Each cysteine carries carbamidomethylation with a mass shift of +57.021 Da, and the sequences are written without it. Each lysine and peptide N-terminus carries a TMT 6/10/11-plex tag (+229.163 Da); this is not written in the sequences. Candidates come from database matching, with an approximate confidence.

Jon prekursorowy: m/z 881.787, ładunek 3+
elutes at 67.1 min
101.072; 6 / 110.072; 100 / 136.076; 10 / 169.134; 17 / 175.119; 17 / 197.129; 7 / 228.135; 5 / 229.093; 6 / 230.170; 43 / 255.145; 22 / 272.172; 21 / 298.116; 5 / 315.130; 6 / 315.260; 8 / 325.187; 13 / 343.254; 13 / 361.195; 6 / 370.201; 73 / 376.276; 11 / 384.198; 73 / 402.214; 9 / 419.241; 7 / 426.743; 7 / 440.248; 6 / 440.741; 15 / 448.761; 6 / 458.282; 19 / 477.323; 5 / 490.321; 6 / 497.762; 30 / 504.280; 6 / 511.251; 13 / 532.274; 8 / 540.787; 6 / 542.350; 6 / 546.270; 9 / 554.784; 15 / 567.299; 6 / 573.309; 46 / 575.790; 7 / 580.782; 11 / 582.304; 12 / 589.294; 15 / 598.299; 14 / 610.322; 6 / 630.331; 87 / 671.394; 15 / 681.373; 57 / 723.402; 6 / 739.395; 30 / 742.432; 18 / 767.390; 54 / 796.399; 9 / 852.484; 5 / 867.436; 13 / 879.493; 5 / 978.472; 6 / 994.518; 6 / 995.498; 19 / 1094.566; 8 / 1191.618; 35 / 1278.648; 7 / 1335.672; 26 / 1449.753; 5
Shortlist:
  LDDGHLNNSLGSPVQADVYFPR, confident
Modifications: only the fixed ones; Matched intensity: 80%; Bonds covered: 21 of 21; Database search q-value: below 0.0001
Fragment annotation: 110.072 = imm H, 630.331 = b4, 384.198 = b5++, 681.373 = y5, 767.390 = b5, 573.309 = b3, 230.170 = tag ion, 1191.618 = y10, 497.762 = b7++, 739.395 = a5, 1335.672 = y12, 255.145 = y2-NH3, 272.172 = y2, 995.498 = y8, 458.282 = b2, 175.119 = y1, 169.134 = internal PV-CO, 440.741 = b6++, 589.294 = b9-H2O++, 554.784 = b8++, 598.299 = b9++, 511.251 = internal PVQAD, 343.254 = b1, 325.187 = internal PVQ, 867.436 = y7, 582.304 = y4, 136.076 = imm Y, 546.270 = b8-NH3++, 796.399 = y6, 402.214 = y3-NH3, 1094.566 = y9, 315.260 = a1, 1278.648 = y11, 419.241 = y3, 197.129 = internal PV, 994.518 = b7, 229.093 = internal NN, 610.322 = internal PVQADV, 978.472 = y8-NH3, 101.072 = imm Q, 315.130 = internal QAD, 228.135 = internal LN

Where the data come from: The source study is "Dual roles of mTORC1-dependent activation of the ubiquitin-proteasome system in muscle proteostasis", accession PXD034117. The sample derives from Mus musculus. Sample conditions: material: skeletal muscle. The peptides result from digestion with trypsin. The spectra were recorded on Q Exactive HF.